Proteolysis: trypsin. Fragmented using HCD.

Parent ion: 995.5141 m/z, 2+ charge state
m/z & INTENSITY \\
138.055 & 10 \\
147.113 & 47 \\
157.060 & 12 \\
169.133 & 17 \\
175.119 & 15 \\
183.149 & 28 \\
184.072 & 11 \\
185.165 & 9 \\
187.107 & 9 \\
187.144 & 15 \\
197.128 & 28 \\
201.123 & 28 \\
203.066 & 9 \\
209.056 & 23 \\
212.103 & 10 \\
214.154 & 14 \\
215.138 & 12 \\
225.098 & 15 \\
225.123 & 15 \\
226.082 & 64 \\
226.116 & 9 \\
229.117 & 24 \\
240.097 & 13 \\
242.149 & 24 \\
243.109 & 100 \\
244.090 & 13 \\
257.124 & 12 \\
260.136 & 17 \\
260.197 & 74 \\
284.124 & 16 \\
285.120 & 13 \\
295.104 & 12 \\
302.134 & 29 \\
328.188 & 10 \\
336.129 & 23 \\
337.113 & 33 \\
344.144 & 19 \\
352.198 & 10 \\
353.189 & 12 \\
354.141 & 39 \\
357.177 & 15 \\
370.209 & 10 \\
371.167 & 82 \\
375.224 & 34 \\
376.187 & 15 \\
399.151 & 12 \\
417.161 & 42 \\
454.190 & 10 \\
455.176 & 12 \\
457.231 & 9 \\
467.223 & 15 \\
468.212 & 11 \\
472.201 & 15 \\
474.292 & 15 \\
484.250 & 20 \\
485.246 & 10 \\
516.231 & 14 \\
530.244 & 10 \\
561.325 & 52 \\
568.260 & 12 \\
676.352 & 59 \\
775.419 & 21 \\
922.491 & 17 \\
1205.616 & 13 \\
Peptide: NQQLQDLDLFVN[Deamidated]SVDLK
Confidence in the match: 50%
Lower-ranked matches: NQQLQDLDIFVN[Deamidated]SVDIK [50%]
Mass alone cannot separate the I and L versions.
Measured neutral mass: 1989.014 Da
Interpreted peaks, assuming the first: y1 147.113, int. SV 187.107, int. DL-CO 201.123, int. N[Deamidated]S 203.066, int. QL-CO 214.154, b2-H2O 225.098, b2-NH3 226.082, int. DL 229.117, int. QL 242.149, b2 243.109, int. QQ 257.124, y2 260.197, int. VN[Deamidated]S-H2O 284.124, int. VN[Deamidated]S 302.134, int. VDL 328.188, int. DLD 344.144, b3-NH3 354.141, int. LQD 357.177, int. QQL 370.209, b3 371.167, y3 375.224, int. DLF 376.187, int. N[Deamidated]SVD 417.161, int. DLDL 457.231, b4-NH3 467.223, int. QDLD 472.201, y4 474.292, b4 484.250, y5 561.325, y6 676.352, y7 775.419, y8 922.491